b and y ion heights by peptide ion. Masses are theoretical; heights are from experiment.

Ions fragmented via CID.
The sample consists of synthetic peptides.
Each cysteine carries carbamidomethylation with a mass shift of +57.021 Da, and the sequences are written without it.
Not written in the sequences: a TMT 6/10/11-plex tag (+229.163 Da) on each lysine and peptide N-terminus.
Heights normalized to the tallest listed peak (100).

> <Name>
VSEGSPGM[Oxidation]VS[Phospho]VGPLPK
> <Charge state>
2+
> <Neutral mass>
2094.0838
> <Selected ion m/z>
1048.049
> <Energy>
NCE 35
m/z	rel_int	Ion
329.239	3	b1
376.276	51	y1
416.271	5	b2
473.328	64	y2
545.313	12	b3
553.315	3	y8++
586.413	7	y3
602.335	12	b4
626.832	5	y9++
655.343	6	y10++
683.465	12	y4
689.367	29	b5
703.869	6	y11++
740.487	31	y5
747.385	12	y12++
775.896	9	y13++
786.419	18	b6
839.555	20	y6
840.417	9	y14++
843.441	10	b7
883.933	6	y15++
990.476	100	b8
1006.554	99	y7
1089.545	11	b9
1105.622	9	y8
1252.657	7	y9
1256.543	3	b10
1309.679	10	y10
1355.612	5	b11
1406.732	10	y11
1412.633	5	b12
1493.764	6	y12
1509.686	3	b13
1550.785	8	y13
1622.770	11	b14
1679.828	1	y14
1719.823	7	b15
1766.860	2	y15

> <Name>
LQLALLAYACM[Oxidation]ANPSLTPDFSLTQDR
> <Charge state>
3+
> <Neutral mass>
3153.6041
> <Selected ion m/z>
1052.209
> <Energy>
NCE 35
m/z	rel_int	Ion
343.254	4	b1
360.188	3	y6++
418.204	3	y3
433.722	2	y7++
471.313	4	b2
491.235	1	y8++
519.252	5	y4
539.762	1	y9++
584.397	3	b3
590.286	4	y10++
632.336	6	y5
646.828	3	y11++
655.434	8	b4
690.344	2	y12++
719.368	11	y6
738.870	18	y13++
768.518	15	b5
795.892	7	y14++
831.410	8	y15++
866.437	10	y7
881.602	27	b6
952.639	40	b7
981.464	10	y8
984.943	10	y17++
1020.462	100	y18++
1078.516	79	y9
1101.993	6	y19++
1115.703	31	b8
1137.512	4	y20++
1179.564	78	y10
1186.740	22	b9
1194.054	3	y21++
1250.596	5	y22++
1286.115	3	y23++
1292.648	9	y11
1342.657	5	y24++
1346.770	8	b10
1379.680	5	y12
1406.686	3	y25++
1476.733	21	y13
1493.806	4	b11
1564.843	8	b12
1590.776	5	y14
1678.886	23	b13
1976.055	3	b16

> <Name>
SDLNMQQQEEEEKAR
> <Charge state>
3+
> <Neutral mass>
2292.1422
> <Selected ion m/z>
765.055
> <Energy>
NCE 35
m/z	rel_int	Ion
302.211	12	y3++
317.202	7	b1
366.732	15	y4++
431.253	19	y5++
432.229	54	b2
495.775	29	y6++
545.313	15	b3
560.296	7	y7++
603.414	7	y3
624.325	8	y8++
659.356	53	b4
688.354	8	y9++
732.457	10	y4
752.384	7	y10++
790.397	24	b5
817.904	17	y11++
861.499	10	y5
874.925	19	y12++
918.455	25	b6
931.467	100	y13++
988.981	20	y14++
990.542	14	y6
1024.504	29	b13++
1046.514	20	b7
1060.023	41	b14++
1119.584	10	y7
1174.572	3	b8
1247.643	5	y8
1303.615	10	b9
1375.702	5	y9
1432.658	7	b10
1561.700	7	b11
1690.743	5	b12

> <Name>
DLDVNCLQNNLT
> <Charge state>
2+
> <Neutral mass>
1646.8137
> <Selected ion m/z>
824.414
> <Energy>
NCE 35
m/z	rel_int	Ion
345.197	50	b1
458.281	25	b2
461.235	12	y4
573.308	25	b3
589.294	25	y5
672.377	100	b4
702.378	25	y6
786.419	75	b5
862.409	25	y7
946.450	37	b6
976.452	75	y8
1059.534	62	b7
1075.520	12	y9
1187.593	87	b8
1190.547	25	y10
1301.636	25	b9
1303.631	25	y11
1415.679	12	b10